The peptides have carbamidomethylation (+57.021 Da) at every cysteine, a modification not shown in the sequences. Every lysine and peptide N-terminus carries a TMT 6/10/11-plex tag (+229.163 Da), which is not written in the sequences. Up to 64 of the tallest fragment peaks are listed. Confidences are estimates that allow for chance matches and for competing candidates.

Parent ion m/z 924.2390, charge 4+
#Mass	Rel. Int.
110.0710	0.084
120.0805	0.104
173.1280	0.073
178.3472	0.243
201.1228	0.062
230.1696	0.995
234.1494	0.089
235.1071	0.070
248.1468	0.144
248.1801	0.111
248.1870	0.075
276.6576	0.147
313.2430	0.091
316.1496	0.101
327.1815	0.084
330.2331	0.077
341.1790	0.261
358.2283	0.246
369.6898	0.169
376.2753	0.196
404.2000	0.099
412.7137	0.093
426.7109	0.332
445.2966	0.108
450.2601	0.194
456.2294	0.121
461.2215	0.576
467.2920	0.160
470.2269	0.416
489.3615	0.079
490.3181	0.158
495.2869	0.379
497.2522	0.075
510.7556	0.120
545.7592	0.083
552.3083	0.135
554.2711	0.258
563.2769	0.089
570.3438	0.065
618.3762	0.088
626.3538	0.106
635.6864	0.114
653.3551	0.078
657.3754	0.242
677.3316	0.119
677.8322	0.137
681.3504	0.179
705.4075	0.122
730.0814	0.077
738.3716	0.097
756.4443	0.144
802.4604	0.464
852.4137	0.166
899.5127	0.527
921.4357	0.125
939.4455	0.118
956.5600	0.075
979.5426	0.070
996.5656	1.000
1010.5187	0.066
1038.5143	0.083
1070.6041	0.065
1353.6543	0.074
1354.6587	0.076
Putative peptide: GAHGEGNSVSLDFQNSLVSKPDPPPSQNK
Match probability: 99%
Mods: only the fixed ones
Explained intensity: 83%
Neutral mass: 3692.927 Da
Order not fixed by the main ion series: G1-A2, L11-D12, F13-D22
Peak labels: 110.0710 = H immonium | 120.0805 = F immonium | 173.1280 = internal SL-CO | 201.1228 = internal SL | 230.1696 = whole tag | 248.1468 = b3²⁺ | 276.6576 = b4²⁺ | 316.1496 = internal SLD | 330.2331 = a2 | 341.1790 = b5²⁺ | 358.2283 = b2 | 369.6898 = b6²⁺ | 376.2753 = y1 | 426.7109 = b7²⁺ | 445.2966 = internal SK | 450.2601 = y6²⁺ | 461.2215 = b8-H2O²⁺ | 467.2920 = a3 | 470.2269 = b8²⁺ | 490.3181 = y2 | 495.2869 = b3 | 510.7556 = b9-H2O²⁺ | 552.3083 = b4 | 554.2711 = b10-H2O²⁺ | 563.2769 = b10²⁺ | 570.3438 = internal KPD | 618.3762 = y3 | 653.3551 = a5 | 657.3754 = internal SKPD | 677.3316 = b12²⁺ | 677.8322 = b12²⁺ isotope | 681.3504 = b5 | 705.4075 = y4 | 738.3716 = b6 | 802.4604 = y5 | 852.4137 = b7 | 899.5127 = y6 | 921.4357 = b8-H2O | 939.4455 = b8 | 979.5426 = y7-NH3 | 996.5656 = y7 | 1010.5187 = a9 | 1038.5143 = b9 | 1353.6543 = b12 | 1354.6587 = b12 isotope

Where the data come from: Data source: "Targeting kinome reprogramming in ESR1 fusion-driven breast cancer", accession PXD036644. Organisms in this study: Homo sapiens and Mus musculus. Conditions of this sample: material: patient-derived xenograft tumor; clinical group: ER-positive breast cancer; fraction: 05. Cleaved with trypsin. Run on LTQ Orbitrap, fragmented with HCD.